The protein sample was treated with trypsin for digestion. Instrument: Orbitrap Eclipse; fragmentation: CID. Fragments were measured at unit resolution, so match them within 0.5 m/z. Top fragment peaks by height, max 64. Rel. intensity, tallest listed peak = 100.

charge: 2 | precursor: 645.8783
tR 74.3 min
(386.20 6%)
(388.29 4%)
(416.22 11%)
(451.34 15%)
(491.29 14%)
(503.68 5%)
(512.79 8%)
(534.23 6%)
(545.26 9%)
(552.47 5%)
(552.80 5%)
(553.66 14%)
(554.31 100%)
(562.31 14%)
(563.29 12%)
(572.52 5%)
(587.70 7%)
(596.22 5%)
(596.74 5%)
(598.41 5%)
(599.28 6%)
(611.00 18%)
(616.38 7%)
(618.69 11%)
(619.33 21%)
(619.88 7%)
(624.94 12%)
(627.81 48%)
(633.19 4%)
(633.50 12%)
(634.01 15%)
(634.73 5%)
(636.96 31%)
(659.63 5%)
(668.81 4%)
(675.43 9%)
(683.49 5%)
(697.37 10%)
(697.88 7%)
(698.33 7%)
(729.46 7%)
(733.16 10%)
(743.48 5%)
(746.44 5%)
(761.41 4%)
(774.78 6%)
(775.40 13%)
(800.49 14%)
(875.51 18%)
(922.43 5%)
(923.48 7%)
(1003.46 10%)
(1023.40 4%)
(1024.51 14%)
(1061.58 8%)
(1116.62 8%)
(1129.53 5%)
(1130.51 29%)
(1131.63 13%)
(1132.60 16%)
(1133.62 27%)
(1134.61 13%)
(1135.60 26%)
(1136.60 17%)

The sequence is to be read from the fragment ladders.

The precursor at m/z 645.8783, charge 2+, has a neutral mass of 1289.742 Da.

y series read C-terminus first; origin at water plus a proton (19.018):
y ion 416.22: +397.20 = a stretch of undetermined residues
y ion 545.26: +129.04 = E
y ion 616.38: +71.12 = A
y ion 729.46: +113.08 = L/I
y ion 800.49: +71.03 = A
Delta mass, final y ion to intact peptide (MH+): 490.26 = W with the terminal +304.21

The b series goes from the N-terminus, and its starting value is a proton (1.007):
b1 491.29: +490.28 = W with the terminal +304.21
b2 562.31: +71.02 = A
b3 675.43: +113.12 = L/I
b4 746.44: +71.01 = A
b5 875.51: +129.07 = E
b6 1003.46: +127.95 = Q
b7 1116.62: +113.16 = L/I
Difference between MH+ less water and the last b ion: 156.12 = R

Match: (tmtpro)-WAIAEQIR, calculated mass 1289.742 Da. These steps cannot tell L from I.

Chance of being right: 0.99
Labelled peaks: 416.22 y(3), 491.29 b(1), 545.26 y(4), 562.31 b(2), 598.41 y(5)-H2O, 599.28 y(5)-NH3, 616.38 y(5), 636.96 precursor-H2O(2+), 675.43 b(3), 729.46 y(6), 746.44 b(4), 800.49 y(7), 875.51 b(5), 1003.46 b(6), 1116.62 b(7)